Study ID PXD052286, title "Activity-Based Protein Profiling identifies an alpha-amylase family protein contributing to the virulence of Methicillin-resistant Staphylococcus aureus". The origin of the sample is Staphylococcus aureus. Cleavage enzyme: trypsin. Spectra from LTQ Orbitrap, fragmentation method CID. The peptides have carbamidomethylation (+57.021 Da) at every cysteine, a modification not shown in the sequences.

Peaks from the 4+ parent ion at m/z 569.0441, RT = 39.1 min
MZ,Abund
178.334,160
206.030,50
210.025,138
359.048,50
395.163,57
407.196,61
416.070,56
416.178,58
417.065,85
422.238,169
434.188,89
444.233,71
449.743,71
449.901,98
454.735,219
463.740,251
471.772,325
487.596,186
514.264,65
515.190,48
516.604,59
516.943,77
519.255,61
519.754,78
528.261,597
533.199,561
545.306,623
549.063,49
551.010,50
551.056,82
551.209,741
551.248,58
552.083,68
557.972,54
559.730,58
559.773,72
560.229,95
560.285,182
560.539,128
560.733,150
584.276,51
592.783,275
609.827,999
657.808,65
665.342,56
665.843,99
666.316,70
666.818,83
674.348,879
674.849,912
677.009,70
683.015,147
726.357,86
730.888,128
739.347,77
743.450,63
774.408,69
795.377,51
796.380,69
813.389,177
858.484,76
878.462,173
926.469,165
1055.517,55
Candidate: NIHPTYSLEEFVNSLEKPR - 0.90
Explained intensity: 63%; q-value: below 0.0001; Taxon: Staphylococcus aureus; Observed mass: 2272.147 Da
Peak identities:
* 609.827 = y10(2+)
* 674.849 = y11(2+) iso1
* 674.348 = y11(2+)
* 545.306 = y9(2+)
* 528.261 = b9(2+)
* 471.772 = y8(2+)
* 592.783 = b10(2+)
* 463.740 = b8(2+)
* 454.735 = b8-H2O(2+)
* 487.596 = y12(3+)
* 813.389 = b7
* 422.238 = y7(2+)
* 926.469 = b8
* 730.888 = y12(2+)
* 449.901 = y11(3+)
* 726.357 = b6
* 666.818 = b11(2+) iso1
* 519.754 = b9-NH3(2+)
* 516.943 = y13(3+) iso1
* 444.233 = b4-H2O
* 666.316 = b11(2+)
* 774.408 = y13(2+)
* 657.808 = b11-NH3(2+)
* 407.196 = b7(2+)
* 519.255 = b9-H2O(2+)
* 516.604 = y13(3+)
* 665.342 = y11-H2O(2+)
* 1055.517 = b9
* 795.377 = b7-H2O